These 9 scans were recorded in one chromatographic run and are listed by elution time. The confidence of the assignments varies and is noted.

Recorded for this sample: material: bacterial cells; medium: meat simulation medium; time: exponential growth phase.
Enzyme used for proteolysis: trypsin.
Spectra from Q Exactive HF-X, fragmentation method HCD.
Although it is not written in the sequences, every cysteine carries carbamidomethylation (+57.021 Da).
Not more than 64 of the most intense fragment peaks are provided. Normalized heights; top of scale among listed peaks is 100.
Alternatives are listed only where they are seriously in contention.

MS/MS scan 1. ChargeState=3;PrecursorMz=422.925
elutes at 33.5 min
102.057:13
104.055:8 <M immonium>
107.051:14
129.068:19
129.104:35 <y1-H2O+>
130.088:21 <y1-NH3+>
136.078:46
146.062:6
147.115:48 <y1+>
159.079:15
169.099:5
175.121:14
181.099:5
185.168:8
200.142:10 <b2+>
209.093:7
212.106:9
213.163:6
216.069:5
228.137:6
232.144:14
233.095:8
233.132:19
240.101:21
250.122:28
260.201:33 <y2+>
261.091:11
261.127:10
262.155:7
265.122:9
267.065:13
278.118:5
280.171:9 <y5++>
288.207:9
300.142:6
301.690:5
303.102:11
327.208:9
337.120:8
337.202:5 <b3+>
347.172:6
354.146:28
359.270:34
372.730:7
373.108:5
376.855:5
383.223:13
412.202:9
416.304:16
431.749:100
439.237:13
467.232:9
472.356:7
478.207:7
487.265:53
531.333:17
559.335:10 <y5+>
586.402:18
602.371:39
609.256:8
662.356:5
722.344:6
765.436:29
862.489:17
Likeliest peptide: KAHLVGTPAMIK at M+1
P(correct): 75%

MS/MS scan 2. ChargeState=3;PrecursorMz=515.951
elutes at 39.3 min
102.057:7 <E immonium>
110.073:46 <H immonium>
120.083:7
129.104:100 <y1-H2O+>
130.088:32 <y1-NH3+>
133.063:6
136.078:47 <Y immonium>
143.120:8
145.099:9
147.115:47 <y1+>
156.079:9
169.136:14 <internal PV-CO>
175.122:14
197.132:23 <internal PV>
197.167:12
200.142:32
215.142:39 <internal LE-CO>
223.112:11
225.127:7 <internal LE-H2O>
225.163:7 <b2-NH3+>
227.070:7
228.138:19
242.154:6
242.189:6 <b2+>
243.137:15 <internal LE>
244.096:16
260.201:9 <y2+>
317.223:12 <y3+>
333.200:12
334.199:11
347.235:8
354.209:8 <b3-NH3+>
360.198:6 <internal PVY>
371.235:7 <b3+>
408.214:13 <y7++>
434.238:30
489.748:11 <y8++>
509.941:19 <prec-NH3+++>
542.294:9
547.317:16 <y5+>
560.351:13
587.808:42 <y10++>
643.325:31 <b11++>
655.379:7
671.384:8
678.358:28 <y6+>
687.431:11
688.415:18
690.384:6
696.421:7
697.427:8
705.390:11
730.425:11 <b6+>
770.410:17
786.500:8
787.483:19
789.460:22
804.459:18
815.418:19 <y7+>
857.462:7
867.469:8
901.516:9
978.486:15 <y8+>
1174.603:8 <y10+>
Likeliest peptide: KLEPVYHMTEGLK at M+1
P(correct): 99%

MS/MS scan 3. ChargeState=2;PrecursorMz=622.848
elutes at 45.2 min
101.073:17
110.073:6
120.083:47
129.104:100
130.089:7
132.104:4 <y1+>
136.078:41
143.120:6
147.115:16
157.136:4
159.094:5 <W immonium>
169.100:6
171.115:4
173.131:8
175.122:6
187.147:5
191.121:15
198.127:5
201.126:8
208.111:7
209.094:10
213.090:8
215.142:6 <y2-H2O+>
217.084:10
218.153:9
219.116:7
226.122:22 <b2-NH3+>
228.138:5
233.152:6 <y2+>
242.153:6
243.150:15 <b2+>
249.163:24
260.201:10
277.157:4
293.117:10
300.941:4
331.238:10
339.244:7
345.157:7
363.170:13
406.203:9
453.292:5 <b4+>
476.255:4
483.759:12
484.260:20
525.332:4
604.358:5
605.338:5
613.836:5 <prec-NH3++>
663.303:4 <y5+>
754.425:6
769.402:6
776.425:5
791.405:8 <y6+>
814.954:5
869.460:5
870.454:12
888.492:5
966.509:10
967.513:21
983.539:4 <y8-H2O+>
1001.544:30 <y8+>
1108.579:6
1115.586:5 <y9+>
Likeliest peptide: KNPLKWEDTL at M+1
P(correct): 99%

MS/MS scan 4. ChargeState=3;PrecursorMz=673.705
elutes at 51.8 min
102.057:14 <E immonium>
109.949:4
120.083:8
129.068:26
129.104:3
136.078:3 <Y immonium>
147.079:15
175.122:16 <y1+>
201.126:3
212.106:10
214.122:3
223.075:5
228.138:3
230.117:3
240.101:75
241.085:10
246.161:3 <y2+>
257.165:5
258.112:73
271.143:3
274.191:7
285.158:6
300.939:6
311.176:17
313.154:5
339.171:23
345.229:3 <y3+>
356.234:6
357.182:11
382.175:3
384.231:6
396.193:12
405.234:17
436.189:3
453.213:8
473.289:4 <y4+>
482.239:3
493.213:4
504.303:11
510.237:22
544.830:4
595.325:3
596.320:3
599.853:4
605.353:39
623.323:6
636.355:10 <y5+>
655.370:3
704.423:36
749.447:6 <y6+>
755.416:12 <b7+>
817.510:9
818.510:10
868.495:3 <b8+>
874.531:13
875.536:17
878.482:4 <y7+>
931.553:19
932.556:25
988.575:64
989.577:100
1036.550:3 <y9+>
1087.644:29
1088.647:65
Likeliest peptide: RLEIGADLNGTELYQVAR at M+1
P(correct): 80%
Alternatives: RLEIGADLN(+0.98)GTELYQVAR - 5%

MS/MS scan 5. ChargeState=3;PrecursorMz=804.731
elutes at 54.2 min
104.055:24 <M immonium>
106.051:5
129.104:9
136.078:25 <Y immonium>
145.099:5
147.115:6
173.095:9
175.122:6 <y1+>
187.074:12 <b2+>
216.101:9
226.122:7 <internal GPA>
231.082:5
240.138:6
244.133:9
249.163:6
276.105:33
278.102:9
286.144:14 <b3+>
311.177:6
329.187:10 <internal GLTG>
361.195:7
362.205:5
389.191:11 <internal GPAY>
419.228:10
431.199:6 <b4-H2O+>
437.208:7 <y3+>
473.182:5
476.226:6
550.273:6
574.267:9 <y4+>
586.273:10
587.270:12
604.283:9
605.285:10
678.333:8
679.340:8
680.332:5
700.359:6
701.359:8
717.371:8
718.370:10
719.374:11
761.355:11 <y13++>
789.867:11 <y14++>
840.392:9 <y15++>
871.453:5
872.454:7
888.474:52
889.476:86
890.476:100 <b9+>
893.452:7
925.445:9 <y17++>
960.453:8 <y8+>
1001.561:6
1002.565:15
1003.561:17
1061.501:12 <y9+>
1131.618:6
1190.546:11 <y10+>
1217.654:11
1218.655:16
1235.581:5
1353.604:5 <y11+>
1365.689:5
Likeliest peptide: EGVYLGLTGPAYETGSEIHMMR at M+1
P(correct): 99%

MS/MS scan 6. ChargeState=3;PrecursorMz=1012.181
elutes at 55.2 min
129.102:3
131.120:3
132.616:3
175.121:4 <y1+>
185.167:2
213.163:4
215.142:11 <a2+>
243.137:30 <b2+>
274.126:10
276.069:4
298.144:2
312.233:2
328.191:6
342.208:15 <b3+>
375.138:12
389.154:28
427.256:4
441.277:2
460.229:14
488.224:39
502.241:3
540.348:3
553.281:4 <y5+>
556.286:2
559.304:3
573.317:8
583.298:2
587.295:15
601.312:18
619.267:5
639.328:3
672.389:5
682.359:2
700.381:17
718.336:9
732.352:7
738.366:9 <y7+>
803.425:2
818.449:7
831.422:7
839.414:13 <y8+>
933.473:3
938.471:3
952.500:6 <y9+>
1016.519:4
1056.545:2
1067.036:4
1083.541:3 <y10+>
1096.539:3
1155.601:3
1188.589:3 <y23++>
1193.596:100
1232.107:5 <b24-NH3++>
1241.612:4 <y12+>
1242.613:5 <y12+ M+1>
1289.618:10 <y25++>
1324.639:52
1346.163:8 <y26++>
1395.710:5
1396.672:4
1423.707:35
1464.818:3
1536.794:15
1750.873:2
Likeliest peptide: IEVLDSN(+0.98)ETGVGGYKEVSAMITGQGAYSR at M+2
P(correct): 85%

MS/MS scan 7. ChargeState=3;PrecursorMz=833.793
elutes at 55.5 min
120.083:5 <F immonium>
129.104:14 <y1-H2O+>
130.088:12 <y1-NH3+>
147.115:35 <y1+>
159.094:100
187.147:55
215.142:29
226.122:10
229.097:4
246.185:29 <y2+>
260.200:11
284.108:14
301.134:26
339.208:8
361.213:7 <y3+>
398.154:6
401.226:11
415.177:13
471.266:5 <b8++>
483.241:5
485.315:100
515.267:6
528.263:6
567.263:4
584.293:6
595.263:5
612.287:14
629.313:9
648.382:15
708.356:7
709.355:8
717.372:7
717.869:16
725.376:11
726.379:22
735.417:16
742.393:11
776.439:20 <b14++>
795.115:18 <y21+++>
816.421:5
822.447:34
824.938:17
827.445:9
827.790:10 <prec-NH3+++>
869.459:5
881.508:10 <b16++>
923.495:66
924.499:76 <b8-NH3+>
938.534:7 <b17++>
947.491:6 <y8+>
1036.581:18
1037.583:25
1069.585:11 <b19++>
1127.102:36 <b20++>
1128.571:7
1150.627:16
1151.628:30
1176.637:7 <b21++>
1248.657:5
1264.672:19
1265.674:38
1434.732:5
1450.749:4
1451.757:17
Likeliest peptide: DREAITVRPGTLLEPINFDDVK at M+1
P(correct): 90%

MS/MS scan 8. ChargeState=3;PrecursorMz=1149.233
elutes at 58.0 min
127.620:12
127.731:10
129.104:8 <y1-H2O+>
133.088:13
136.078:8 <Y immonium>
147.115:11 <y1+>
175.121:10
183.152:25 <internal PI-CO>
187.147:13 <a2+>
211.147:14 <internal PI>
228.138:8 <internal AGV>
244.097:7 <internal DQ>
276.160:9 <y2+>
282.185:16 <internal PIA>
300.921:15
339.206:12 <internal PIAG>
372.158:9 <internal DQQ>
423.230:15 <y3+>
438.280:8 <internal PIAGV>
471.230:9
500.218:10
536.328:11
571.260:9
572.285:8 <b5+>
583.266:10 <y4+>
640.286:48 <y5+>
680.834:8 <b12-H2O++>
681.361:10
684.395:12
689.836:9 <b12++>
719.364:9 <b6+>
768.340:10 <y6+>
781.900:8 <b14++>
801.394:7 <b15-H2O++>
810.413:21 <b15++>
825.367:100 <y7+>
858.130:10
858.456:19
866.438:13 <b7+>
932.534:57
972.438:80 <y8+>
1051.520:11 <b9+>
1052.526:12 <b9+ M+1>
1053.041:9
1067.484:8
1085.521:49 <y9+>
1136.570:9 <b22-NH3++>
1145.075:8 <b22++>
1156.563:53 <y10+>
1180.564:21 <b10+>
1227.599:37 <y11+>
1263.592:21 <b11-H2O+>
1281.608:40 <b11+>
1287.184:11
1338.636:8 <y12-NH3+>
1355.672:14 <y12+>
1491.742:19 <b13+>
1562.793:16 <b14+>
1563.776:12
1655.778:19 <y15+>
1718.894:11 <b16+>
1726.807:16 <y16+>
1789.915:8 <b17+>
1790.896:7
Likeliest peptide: TIGYHFFGQETPIAGVAGDQQAALFGQGCFEK at M+1
P(correct): 99%

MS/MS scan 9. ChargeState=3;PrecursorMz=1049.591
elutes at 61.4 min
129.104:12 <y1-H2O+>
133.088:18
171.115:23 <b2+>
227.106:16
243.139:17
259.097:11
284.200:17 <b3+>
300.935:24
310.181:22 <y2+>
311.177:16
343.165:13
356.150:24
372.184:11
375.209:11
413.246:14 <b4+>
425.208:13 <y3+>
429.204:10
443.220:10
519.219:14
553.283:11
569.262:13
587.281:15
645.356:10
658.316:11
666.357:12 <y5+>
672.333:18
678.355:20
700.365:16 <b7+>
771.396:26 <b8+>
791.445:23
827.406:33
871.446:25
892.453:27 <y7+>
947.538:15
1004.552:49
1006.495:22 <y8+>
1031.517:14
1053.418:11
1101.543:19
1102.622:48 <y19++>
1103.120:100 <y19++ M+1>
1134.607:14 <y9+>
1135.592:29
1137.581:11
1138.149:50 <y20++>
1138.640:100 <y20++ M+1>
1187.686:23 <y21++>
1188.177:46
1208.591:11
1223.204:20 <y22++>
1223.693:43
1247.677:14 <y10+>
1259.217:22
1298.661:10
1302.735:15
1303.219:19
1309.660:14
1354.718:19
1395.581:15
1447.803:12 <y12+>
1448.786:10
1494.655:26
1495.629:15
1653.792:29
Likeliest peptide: VAIEESAAVAPLFVNSVTVLKNPELQDYK at M+2
P(correct): 55%
Alternatives: VAIEESAAVAPLFVN(+0.98)SVTVLKNPELQDYK at M+1 - 35%